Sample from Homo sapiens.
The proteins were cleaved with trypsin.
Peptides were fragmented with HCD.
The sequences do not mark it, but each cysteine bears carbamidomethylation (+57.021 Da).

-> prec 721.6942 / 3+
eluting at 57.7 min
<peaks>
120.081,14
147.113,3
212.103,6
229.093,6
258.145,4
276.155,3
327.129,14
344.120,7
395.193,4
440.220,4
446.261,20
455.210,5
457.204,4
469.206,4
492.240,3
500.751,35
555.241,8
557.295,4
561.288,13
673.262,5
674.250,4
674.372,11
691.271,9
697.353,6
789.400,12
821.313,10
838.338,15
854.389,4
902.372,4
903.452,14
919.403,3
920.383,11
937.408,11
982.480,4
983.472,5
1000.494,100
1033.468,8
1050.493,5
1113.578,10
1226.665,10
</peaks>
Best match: NNDLSM(+15.99)FVLLPNDIDGLEK
Posterior probability: 0.99
Other candidates: none found
PTMs: oxidation on M6
Taxon: Homo sapiens
Matched peaks: y1 147.113, y2 276.155, y4 446.261, y5 561.288, y6 674.372, y7 789.400, y9 1000.494, y9²⁺ 500.751, y10 1113.578, y10²⁺ 557.295, y11 1226.665, b2 229.093, b3 344.120, b4 457.204, b6 691.271, b7 838.338, b8 937.408, b9 1050.493, y2-H2O 258.145, y9-H2O 982.480, y9-NH3 983.472, y9-NH3²⁺ 492.240, b6-H2O 673.262, b6-NH3 674.250, b7-NH3 821.313, b8-H2O 919.403, b8-NH3 920.383, b9-NH3 1033.468, internal-PN 212.103, internal-PND 327.129, internal-PNDID 555.241, Imm-F 120.081